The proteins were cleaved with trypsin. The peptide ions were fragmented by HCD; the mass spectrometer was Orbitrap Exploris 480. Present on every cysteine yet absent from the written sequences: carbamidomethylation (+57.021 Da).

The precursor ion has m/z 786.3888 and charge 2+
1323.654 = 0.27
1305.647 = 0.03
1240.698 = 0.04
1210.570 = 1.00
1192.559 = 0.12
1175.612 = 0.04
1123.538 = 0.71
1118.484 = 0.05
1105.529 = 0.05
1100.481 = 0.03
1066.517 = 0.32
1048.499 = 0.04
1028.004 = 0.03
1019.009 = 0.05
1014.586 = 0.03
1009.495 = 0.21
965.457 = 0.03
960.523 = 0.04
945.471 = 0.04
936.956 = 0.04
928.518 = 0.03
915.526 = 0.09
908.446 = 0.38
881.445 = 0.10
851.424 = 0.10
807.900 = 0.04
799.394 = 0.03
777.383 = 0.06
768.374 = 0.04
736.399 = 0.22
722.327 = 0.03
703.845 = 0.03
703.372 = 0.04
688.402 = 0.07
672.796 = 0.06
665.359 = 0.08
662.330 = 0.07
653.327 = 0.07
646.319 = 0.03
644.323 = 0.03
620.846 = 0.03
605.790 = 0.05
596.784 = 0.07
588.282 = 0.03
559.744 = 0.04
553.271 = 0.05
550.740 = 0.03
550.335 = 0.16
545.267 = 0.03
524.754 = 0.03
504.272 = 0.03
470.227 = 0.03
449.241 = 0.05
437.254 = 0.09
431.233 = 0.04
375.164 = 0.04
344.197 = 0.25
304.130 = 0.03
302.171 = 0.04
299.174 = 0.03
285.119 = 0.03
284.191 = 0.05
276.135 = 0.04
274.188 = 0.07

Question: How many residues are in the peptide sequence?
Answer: The peptide has 15 residues.

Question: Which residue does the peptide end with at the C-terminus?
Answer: Arginine, written R.

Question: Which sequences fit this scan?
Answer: FTLSGGTGDADLYVR
Posterior probability: 99%
Also possible: nothing close

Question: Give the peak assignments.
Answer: 274.188 y_2; 302.171 int(TLS); 344.197 b_3-H2O; 431.233 b_4-H2O; 437.254 y_3; 449.241 b_4; 524.754 y_10-H2O(2+); 545.267 b_6-H2O; 550.335 y_4; 553.271 y_11-H2O(2+); 596.784 y_12-H2O(2+); 605.790 y_12(2+); 646.319 b_7-H2O; 653.327 y_13-H2O(2+); 662.330 y_13(2+); 665.359 y_5; 703.845 y_14-H2O(2+); 736.399 y_6; 777.383 parent-H2O(2+); 851.424 y_7; 908.446 y_8; 1009.495 y_9; 1048.499 y_10-H2O; 1066.517 y_10; 1105.529 y_11-H2O; 1123.538 y_11; 1192.559 y_12-H2O; 1210.570 y_12; 1305.647 y_13-H2O; 1323.654 y_13

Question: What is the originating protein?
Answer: Peptidase (HNV28_32185, A0A7Y4IP93), residues 561 to 575 (other genes whose proteins hold it: 2).

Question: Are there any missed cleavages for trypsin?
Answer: Zero.

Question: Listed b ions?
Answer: b4.